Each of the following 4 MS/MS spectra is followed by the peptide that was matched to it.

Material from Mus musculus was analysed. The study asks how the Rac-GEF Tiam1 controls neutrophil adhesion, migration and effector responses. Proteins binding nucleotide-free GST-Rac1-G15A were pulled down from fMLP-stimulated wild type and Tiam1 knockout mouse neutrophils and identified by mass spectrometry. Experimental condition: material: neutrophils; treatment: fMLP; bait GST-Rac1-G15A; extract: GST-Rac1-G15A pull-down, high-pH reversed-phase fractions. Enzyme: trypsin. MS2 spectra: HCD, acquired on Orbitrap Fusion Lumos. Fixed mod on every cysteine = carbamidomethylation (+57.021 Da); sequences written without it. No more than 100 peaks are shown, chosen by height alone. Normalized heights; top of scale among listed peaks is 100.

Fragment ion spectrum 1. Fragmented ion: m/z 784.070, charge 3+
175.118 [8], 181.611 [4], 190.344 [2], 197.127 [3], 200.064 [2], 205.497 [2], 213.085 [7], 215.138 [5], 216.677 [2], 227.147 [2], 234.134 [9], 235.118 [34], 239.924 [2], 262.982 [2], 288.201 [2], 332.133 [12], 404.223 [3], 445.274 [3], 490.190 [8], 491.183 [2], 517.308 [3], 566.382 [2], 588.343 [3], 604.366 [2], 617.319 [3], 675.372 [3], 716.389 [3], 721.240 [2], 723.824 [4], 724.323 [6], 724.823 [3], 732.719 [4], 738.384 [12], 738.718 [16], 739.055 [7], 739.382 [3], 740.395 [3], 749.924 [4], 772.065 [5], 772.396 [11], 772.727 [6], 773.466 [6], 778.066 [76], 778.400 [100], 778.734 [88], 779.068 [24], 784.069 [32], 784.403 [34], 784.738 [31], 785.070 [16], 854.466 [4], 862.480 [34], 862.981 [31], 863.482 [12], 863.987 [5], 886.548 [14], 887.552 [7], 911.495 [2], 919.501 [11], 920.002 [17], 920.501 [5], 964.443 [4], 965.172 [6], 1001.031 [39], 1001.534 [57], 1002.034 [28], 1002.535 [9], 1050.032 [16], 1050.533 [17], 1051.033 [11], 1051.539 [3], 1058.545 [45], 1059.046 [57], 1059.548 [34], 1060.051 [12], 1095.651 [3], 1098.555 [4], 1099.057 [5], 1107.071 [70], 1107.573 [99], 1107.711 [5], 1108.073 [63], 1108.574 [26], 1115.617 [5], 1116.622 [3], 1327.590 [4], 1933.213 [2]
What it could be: {"HPDYNPQNIRNDIMLLQLR": "confident, 99%"}
Formula: C102H164N32O30S | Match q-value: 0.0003
Peaks accounted for: 175.12 y1 | 213.09 int PD | 235.12 b2 | 288.20 y2 | 332.13 b3-H2O | 490.19 int PDYN | 723.82 b12-H2O++ | 724.32 b12-NH3++ | 724.82 b12-NH3++ 13C | 738.38 y18+++ | 738.72 y18+++ 13C | 739.06 y18+++ 13C2 | 749.92 y12++ | 773.47 y6 | 778.07 parent-H2O+++ | 778.40 parent-H2O+++ 13C | 778.73 parent-H2O+++ 13C2 | 779.07 parent-H2O+++ 13C3 | 784.07 parent+++ | 784.40 parent+++ 13C | 784.74 parent+++ 13C2 | 785.07 parent+++ 13C3 | 862.48 y14++ | 862.98 y14++ 13C | 863.48 y14++ 13C2 | 863.99 y14++ 13C3 | 886.55 y7 | 887.55 y7 13C | 919.50 y15++ | 920.00 y15++ 13C | 920.50 y15++ 13C2 | 1001.03 y16++ | 1001.53 y16++ 13C | 1002.03 y16++ 13C2 | 1002.54 y16++ 13C3 | 1050.03 y17-NH3++ | 1050.53 y17-NH3++ 13C | 1051.03 y17-NH3++ 13C2 | 1051.54 y17-NH3++ 13C3 | 1058.55 y17++ | 1059.05 y17++ 13C | 1059.55 y17++ 13C2 | 1060.05 y17++ 13C3 | 1098.56 y18-NH3++ | 1099.06 y18-NH3++ 13C | 1107.07 y18++ | 1107.57 y18++ 13C | 1108.07 y18++ 13C2 | 1108.57 y18++ 13C3 | 1115.62 y9 | 1116.62 y9 13C

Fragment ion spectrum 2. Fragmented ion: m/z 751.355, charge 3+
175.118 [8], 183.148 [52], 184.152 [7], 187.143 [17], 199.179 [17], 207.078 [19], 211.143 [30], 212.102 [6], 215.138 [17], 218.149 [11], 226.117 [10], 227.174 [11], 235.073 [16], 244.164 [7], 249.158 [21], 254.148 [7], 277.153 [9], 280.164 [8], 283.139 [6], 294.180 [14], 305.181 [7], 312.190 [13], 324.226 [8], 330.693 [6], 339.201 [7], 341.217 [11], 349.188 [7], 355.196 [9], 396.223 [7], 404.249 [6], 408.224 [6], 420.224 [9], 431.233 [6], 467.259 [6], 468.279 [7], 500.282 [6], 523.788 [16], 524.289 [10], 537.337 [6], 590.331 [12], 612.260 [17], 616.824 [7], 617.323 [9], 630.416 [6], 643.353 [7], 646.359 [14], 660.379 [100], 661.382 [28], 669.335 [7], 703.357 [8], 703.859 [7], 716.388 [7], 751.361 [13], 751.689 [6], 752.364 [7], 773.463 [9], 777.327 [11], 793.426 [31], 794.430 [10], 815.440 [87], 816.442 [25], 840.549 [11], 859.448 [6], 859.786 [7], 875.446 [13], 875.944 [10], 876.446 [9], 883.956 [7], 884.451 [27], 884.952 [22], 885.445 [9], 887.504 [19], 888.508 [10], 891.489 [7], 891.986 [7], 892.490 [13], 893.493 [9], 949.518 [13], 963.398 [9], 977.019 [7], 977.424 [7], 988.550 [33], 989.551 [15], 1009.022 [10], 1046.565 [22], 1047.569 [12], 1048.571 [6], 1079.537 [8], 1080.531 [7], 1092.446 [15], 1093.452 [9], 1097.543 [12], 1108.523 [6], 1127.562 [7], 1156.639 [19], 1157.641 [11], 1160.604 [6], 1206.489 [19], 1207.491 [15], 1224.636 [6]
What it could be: {"DGDRFWWENPGVFSKQQR": "confident, 99%"}
Formula: C102H142N30O29 | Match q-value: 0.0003
Peaks accounted for: 175.12 y1 | 280.16 y4++ | 431.23 y3 | 523.79 y9++ | 524.29 y9++ 13C | 646.36 y5 | 777.33 b6 | 793.43 y6 | 794.43 y6 13C | 892.49 y7 | 893.49 y7 13C | 949.52 y8 | 963.40 b7 | 1046.57 y9 | 1047.57 y9 13C | 1048.57 y9 13C2 | 1092.45 b8 | 1093.45 b8 13C | 1160.60 y10 | 1206.49 b9 | 1207.49 b9 13C

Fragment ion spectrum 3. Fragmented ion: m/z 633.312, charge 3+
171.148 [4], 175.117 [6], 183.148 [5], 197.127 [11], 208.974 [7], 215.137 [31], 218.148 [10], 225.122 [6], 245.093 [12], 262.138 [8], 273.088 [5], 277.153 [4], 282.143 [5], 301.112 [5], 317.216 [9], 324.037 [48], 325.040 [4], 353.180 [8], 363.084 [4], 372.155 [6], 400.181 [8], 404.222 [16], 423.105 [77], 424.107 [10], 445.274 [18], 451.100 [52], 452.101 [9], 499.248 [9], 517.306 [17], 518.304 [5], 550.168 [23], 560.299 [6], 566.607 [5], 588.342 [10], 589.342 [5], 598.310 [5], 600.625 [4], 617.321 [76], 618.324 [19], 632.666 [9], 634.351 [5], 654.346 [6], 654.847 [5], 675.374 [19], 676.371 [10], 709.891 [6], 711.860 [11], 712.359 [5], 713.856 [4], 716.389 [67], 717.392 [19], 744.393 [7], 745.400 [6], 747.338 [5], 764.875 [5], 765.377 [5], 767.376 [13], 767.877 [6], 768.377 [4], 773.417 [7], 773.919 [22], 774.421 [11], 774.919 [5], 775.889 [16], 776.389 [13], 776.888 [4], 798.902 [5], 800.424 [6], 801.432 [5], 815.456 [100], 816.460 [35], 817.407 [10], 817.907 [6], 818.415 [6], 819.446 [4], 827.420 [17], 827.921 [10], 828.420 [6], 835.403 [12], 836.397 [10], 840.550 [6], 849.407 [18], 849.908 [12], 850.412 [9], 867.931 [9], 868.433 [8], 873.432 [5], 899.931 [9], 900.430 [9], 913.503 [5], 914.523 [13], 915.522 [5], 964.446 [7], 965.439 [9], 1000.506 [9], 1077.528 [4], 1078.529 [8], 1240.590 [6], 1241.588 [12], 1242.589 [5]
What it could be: {"DIDSVKYLECSALTQR": "probable, 90%"}
Formula: C80H132N22O29S | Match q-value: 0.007
Peaks accounted for: 175.12 y1 | 404.22 y3 | 517.31 y4 | 518.30 y4 13C | 588.34 y5 | 589.34 y5 13C | 675.37 y6 | 676.37 y6 13C | 835.40 y7 | 964.45 y8 | 1077.53 y9 | 1240.59 y10

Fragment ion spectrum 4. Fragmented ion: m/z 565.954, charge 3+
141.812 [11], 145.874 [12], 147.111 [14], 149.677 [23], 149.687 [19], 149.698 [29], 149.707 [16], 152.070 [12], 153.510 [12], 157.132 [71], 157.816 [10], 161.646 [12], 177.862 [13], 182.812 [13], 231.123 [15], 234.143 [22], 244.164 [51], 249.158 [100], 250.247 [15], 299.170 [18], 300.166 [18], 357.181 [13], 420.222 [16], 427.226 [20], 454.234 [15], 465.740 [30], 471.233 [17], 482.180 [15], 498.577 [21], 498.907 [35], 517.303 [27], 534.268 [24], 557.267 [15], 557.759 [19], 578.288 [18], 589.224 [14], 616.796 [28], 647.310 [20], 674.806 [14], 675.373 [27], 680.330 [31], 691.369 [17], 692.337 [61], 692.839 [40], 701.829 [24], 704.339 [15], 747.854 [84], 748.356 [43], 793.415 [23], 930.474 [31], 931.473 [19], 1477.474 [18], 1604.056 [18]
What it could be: {"AIQGATSHHLGQNFSK": "probable, 90%"}
Formula: C73H114N24O23 | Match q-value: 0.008
Peaks accounted for: 147.11 y1 | 157.13 a2 | 234.14 y2 | 299.17 int IQG | 465.74 y8++ | 534.27 y9++ | 680.33 y6 | 692.34 y13++ | 692.84 y13++ 13C | 747.85 y14-NH3++ | 748.36 y14-NH3++ 13C | 793.42 y7 | 930.47 y8 | 931.47 y8 13C